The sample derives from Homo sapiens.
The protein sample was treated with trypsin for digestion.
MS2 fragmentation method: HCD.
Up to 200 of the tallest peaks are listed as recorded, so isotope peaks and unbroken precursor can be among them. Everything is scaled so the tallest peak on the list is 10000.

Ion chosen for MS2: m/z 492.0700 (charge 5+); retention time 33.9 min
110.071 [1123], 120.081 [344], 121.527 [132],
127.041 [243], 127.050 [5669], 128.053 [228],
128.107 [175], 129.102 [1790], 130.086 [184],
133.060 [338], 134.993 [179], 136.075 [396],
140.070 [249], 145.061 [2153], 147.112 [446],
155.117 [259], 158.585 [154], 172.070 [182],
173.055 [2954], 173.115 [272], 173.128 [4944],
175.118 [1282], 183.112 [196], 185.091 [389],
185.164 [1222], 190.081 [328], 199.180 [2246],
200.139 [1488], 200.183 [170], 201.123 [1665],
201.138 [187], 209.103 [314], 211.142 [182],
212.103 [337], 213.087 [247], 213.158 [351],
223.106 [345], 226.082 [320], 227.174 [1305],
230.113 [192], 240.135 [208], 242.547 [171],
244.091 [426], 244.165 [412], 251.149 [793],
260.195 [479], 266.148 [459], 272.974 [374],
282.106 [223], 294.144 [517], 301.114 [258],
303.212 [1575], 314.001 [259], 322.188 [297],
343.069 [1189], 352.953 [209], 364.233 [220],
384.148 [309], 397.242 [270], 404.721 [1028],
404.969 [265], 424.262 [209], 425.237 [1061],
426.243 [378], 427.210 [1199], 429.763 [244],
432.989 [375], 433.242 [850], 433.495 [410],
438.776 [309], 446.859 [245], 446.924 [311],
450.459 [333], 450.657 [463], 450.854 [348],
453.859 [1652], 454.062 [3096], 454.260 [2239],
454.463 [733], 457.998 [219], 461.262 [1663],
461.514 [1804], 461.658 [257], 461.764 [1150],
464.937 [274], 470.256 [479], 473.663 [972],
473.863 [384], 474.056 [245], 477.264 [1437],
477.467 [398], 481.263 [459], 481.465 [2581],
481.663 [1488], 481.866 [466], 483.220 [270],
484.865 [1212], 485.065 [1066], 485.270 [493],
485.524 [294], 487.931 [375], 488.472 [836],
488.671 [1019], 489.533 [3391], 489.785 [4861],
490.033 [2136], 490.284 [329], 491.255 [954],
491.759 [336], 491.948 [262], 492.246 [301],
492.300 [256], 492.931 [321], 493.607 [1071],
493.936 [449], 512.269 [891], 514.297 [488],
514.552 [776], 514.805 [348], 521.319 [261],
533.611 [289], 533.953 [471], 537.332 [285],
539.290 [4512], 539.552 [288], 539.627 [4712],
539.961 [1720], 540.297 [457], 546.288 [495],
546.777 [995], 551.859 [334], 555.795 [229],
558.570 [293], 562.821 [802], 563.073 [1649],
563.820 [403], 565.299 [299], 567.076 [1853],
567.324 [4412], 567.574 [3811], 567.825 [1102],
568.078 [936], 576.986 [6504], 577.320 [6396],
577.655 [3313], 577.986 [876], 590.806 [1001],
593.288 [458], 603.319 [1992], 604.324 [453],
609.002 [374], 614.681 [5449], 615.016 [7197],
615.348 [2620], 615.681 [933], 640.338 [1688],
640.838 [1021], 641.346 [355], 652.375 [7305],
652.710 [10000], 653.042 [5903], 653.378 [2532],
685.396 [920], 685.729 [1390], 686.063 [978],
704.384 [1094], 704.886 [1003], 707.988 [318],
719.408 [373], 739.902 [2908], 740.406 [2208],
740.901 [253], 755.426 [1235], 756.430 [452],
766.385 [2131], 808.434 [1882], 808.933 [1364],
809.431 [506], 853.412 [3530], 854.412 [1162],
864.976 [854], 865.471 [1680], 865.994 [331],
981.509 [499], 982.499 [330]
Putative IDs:
1. GDQ(+0.98)TVLILHAKVAQKSYGNEKR	more likely than not, 80%
2. GDQTVLILHAKVAQKSYGNEKR picked at isotope +1	less likely, 15%
Taxon: Homo sapiens
Labelled peaks for the leading candidate:
ion	m/z
imm. H	110.071
imm. Y	136.075
a2	145.061
b2	173.055
y1	175.118
internal GNE	301.114
y2	303.212
internal LHA	322.188
internal ILH	364.233
y7^2	427.210
y14^3	539.290
y14^3 isotope	539.627
y14^3 2nd isotope	539.961
y14^3 3rd isotope	540.297
y9-NH3^2	546.777
y15^3	576.986
y15^3 isotope	577.320
y15^3 2nd isotope	577.655
y15^3 3rd isotope	577.986
y10^2	590.806
y5	603.319
y5 isotope	604.324
y16^3	614.681
y16^3 isotope	615.016
y16^3 2nd isotope	615.348
y16^3 3rd isotope	615.681
y11^2	640.338
y11^2 isotope	640.838
y11^2 2nd isotope	641.346
y17^3	652.375
y17^3 isotope	652.710
y17^3 2nd isotope	653.042
y17^3 3rd isotope	653.378
y18^3	685.396
y18^3 isotope	685.729
y18^3 2nd isotope	686.063
y12^2	704.384
y12^2 isotope	704.886
y13^2	739.902
y13^2 isotope	740.406
y13^2 2nd isotope	740.901
y6	766.385
y14^2	808.434
y14^2 isotope	808.933
y14^2 2nd isotope	809.431
y7	853.412
y7 isotope	854.412
y15^2	864.976
y15^2 isotope	865.471
y8	981.509